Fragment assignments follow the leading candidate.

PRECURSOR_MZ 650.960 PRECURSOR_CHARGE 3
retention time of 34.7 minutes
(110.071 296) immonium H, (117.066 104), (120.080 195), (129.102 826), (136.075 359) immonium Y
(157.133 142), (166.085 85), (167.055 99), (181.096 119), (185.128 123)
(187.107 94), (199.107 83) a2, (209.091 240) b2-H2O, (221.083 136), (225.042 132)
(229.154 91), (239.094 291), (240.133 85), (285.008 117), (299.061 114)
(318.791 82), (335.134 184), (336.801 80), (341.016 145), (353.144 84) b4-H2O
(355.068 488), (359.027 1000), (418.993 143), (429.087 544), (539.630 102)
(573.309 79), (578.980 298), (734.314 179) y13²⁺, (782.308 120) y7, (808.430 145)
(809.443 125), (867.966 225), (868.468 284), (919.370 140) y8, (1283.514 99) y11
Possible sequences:
1. EPGSIALNSYHSRNCSES, tentative
Measured neutral mass: 1949.858 Da

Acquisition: Derived from Homo sapiens. Recorded for this sample: material: tumor tissue; clinical group: clear cell renal cell carcinoma; extract: HLA class II peptides (Tü39 and L243 immunoprecipitation). The experiment did not involve protease digestion of the sample. Peptides were fragmented with HCD and the spectra were recorded on LTQ Orbitrap.